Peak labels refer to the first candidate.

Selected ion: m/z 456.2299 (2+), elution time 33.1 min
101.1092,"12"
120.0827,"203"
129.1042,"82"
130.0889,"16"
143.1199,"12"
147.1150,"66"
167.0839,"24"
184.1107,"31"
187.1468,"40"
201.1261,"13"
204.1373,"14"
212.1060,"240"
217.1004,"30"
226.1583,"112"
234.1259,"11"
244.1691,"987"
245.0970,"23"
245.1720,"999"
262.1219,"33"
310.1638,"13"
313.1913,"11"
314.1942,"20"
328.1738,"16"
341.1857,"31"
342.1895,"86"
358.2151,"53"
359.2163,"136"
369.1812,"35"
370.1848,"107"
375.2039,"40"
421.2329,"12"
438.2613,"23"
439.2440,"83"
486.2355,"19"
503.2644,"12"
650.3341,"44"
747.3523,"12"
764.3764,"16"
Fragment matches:
ion	m/z
y1	147.1150
y2	204.1373
y4	375.2039
y5	503.2644
y6	650.3341
y7	764.3764
b2	262.1219
y1-H2O	129.1042
y1-NH3	130.0889
y5-NH3	486.2355
y7-NH3	747.3523
b2-NH3	245.0970
a2	234.1259
imm. K	101.1092
imm. F	120.0827
Proposed peptides:
#1 FNFQGNGK, good
Modified residues: none; Calculated mass: 910.4297 Da; Bond coverage: 6 of 7; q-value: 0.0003; Protein match: Dihydrolipoyl dehydrogenase (lpdA, A0A1D2L484); Residues: 393-400; Precursor neutral mass: 910.445 Da; Residues whose order the peaks leave open: G5-N6

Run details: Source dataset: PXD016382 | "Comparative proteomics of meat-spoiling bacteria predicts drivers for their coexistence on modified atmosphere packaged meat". Conditions of this sample: material: bacterial cells; medium: meat simulation medium; time: exponential growth phase. The proteins had been digested by trypsin. Setup: Q Exactive HF-X, HCD.